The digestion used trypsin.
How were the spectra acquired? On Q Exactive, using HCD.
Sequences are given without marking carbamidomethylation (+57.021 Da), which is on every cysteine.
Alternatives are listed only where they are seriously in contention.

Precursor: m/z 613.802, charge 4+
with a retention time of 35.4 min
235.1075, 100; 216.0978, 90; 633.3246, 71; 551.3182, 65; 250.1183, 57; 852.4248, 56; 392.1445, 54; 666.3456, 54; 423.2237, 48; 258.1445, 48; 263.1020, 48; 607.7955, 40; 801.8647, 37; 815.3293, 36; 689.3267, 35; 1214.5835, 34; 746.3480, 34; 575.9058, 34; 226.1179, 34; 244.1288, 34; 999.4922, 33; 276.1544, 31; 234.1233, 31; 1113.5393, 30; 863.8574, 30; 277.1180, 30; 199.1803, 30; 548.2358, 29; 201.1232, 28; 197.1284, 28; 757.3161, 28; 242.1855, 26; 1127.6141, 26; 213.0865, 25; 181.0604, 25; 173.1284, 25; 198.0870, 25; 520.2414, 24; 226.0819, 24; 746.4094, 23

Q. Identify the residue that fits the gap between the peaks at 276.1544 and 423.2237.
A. Spacing 147.0693 -> phenylalanine (F), residue mass 147.0684.

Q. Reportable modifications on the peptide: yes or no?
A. Nope.

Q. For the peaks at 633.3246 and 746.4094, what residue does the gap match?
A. The distance between the peaks is 113.0848, which fits the residue mass of leucine or isoleucine (L/I), 113.0841.

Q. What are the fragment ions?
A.
ion	m/z
int LS-28	173.1284
int SQ-18	198.0870
int LS	201.1232
int SQ	216.0978
int DF-28	235.1075
b2	242.1855
b4-17^2	244.1288
y2-18	258.1445
int DF	263.1020
y2	276.1544
int FE	277.1180
int DFE	392.1445
y3	423.2237
int KDFE	520.2414
y4	551.3182
y9^2	607.7955
b5	633.3246
y5	666.3456
y10^2	689.3267
y11^2	746.3480
b6	746.4094
y12-17^2	801.8647
y6	852.4248
y7	999.4922
y8	1113.5393
y9	1214.5835

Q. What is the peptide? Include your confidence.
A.
- LKDFELSQNYTNFWDKFEK (very high)

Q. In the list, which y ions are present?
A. y2, y3, y4, y5, y6, y7, y8, y9, y10 and y11.

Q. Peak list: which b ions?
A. b2, b5 and b6.

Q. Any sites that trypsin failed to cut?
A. The count is 2, after K2 and K16.